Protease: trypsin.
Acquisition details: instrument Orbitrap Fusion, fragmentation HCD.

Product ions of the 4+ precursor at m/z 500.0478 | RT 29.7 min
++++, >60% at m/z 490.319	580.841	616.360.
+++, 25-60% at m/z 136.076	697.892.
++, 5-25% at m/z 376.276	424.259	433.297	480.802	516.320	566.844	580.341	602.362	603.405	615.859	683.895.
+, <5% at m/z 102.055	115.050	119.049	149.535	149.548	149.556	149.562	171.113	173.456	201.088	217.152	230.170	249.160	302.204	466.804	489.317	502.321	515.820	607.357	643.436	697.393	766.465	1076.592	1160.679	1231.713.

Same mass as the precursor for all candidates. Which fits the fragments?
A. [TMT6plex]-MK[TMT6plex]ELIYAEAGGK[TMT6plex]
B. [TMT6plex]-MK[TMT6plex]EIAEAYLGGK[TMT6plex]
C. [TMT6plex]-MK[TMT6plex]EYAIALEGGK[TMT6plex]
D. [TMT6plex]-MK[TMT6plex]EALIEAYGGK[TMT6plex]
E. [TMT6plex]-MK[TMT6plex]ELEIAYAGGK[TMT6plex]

B - [TMT6plex]-MK[TMT6plex]EIAEAYLGGK[TMT6plex]. Match counts for b and y ions: 6 for A, 15 for B, 5 for C, 6 for D and 6 for E.

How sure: 0.99
What each peak is:
376.276 y1
433.297 y2
217.152 y2++
490.319 y3
603.405 y4
302.204 y4++
766.465 y5
424.259 b3++
480.802 b4++
516.320 b5++
1160.679 b6
580.841 b6++
1231.713 b7
616.360 b7++
697.892 b8++
607.357 b7-H2O++
115.050 internal-GG
171.113 internal-LG
201.088 internal-AE
102.055 imm. E
136.076 imm. Y
230.170 whole tag